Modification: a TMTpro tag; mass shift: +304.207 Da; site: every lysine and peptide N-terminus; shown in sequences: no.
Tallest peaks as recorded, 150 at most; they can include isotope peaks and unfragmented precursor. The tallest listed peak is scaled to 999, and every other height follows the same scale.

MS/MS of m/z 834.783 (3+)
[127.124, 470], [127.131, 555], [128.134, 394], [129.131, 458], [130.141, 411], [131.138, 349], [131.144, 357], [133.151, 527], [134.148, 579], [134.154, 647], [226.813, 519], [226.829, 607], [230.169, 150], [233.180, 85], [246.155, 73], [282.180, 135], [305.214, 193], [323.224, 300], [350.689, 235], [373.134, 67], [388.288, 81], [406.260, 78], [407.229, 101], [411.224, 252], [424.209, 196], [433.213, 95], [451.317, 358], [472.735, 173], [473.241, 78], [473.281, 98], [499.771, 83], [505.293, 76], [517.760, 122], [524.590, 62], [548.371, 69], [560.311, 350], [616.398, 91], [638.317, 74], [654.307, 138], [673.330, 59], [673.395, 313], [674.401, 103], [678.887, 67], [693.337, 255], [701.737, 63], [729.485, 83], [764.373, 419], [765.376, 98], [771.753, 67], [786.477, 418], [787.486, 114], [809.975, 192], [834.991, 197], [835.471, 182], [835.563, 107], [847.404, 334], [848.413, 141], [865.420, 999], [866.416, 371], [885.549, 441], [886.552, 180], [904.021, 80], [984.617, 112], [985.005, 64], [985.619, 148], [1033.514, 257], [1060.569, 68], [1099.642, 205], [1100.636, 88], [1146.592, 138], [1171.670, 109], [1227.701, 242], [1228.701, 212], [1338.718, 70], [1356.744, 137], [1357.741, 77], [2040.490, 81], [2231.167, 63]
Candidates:
- SGEDATPALEGADVVLISAGVAR (secure)
PTMs: only the fixed ones
Molecular formula: C101[13C]7H181N27[15N]2O38
Bond coverage: 14 of 22
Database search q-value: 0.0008
Peptide ends: one end was not made by the enzyme
Order not fixed by the main ion series: S1-D4, P7-A8, G11-A12, A19-V21, A22-R23
Explained peaks:
127.12 reporter
127.13 reporter
128.13 reporter
129.13 reporter
130.14 reporter
131.14 reporter
131.14 reporter
133.15 reporter
134.15 reporter
134.15 reporter
246.16 y2+
282.18 int. PAL
305.21 intact tag
373.13 int. GEDA
411.22 int. PALE
473.28 y5+
560.31 y6+
673.40 y7+
674.40 y7+ 13C
693.34 b4+
764.37 b5+
765.38 b5+ 13C
786.48 y8+
787.49 y8+ 13C
847.40 b6-H2O+
848.41 b6-H2O+ 13C
865.42 b6+
866.42 b6+ 13C
885.55 y9+
886.55 y9+ 13C
984.62 y10+
1033.51 b8+
1099.64 y11+
1100.64 y11+ 13C
1146.59 b9+
1227.70 y13+
1228.70 y13+ 13C
1356.74 y14+
1357.74 y14+ 13C

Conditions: Digestion protease: trypsin. Mass spectrometer: Orbitrap Fusion Lumos.